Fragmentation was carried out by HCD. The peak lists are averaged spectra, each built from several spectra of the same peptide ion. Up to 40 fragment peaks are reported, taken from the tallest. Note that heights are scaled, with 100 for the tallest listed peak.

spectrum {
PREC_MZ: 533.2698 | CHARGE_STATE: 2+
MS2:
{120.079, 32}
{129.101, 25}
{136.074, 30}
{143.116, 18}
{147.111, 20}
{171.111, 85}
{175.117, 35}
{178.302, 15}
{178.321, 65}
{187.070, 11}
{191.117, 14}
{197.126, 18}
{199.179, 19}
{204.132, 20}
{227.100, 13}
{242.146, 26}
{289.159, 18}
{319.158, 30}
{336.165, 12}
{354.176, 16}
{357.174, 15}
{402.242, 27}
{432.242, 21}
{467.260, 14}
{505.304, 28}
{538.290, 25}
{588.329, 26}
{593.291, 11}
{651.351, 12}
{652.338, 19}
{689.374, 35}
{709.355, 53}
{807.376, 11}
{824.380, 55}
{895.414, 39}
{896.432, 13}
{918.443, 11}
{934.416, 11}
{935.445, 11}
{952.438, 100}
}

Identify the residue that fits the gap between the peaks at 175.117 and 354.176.
Subtraction gives 179.059, which matches the residue mass of phenylalanine (F) with dioxidation (179.058).

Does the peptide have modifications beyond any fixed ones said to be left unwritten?
Yes; dioxidation on F9.

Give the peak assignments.
175.12 [y1], 354.18 [y2], 467.26 [y3], 538.29 [y4], 652.34 [y5], 709.36 [y6], 824.38 [y7], 895.41 [y8], 952.44 [y9], 171.11 [b2], 242.15 [b3], 357.17 [b4], 336.17 [y2-H2O], 934.42 [y9-H2O], 143.12 [a2], 187.07 [int AD], 120.08 [F immonium], 896.43 [y8 13C]

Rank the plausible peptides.
LGADGNALF(+31.99)R (prob. 99%)

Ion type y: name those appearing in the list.
y1, y2, y3, y4, y5, y6, y7, y8 and y9.